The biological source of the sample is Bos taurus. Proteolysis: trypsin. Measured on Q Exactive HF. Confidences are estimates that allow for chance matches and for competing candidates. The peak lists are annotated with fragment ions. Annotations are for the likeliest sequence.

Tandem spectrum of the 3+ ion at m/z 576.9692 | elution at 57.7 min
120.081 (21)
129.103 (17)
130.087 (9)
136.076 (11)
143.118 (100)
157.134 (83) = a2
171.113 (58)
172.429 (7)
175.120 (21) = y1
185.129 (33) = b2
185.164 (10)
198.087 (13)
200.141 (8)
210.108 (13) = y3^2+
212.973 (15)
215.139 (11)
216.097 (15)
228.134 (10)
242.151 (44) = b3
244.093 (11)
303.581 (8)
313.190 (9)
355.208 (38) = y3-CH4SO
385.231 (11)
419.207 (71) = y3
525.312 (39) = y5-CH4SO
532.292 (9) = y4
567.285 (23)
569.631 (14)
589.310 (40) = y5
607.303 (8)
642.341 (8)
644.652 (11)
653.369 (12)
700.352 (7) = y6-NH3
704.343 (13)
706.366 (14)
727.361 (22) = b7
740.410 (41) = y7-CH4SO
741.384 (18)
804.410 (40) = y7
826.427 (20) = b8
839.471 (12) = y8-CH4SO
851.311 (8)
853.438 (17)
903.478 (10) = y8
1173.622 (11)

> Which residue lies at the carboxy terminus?
Residue: arginine (R).

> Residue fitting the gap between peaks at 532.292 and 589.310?
The gap equals 57.018 and corresponds to glycine (G), which has a residue mass of 57.021.

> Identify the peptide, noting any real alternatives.
* AIGLEDQVVSQGIPM(ox)R (near certain)

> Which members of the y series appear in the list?
y1, y3, y4, y5, y7 and y8.

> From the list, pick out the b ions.
b2, b3, b7 and b8.

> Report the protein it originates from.
Kynurenine 3-monooxygenase (KMO, A0A3Q1M294), residues 68 to 83.